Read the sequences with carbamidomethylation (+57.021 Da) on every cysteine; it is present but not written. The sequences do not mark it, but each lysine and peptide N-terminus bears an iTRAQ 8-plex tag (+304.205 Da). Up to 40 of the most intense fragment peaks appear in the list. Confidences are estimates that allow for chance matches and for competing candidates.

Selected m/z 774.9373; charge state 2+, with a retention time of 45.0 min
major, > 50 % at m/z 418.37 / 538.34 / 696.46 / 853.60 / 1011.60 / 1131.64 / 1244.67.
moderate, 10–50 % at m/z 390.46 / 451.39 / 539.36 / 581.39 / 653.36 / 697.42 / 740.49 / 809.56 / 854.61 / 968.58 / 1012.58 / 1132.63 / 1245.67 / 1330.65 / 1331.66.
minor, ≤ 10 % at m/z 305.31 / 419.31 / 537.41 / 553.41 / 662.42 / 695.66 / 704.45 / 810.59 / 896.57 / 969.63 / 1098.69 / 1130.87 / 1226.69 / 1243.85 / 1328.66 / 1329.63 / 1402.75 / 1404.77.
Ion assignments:
* 451.39 = y1
* 538.34 = y2
* 653.36 = y3
* 740.49 = y4
* 853.60 = y5
* 968.58 = y6
* 1131.64 = y7
* 418.37 = b1
* 581.39 = b2
* 696.46 = b3
* 809.56 = b4
* 896.57 = b5
* 1011.60 = b6
* 1098.69 = b7
* 390.46 = a1
* 553.41 = a2
* 419.31 = b1 isotope
* 539.36 = y2 isotope
* 697.42 = b3 isotope
* 810.59 = b4 isotope
* 854.61 = y5 isotope
* 969.63 = y6 isotope
* 1012.58 = b6 isotope
* 1132.63 = y7 isotope
Top hit: IYDLSDSK
Posterior probability: 0.99
Other candidates: n/a
Mods: only the fixed ones; Chemical formula: C55[13C]14H113N15[15N]2O22; Calculated mass: 1547.8656 Da; Mass error: -3.6 ppm; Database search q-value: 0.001

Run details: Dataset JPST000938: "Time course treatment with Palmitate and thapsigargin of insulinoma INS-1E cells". Material from Rattus rattus was analysed. Protease: trypsin. The measurements used LTQ Orbitrap Velos as the mass spectrometer and CID for fragmentation. Expect fragment mass errors of up to 0.5 m/z.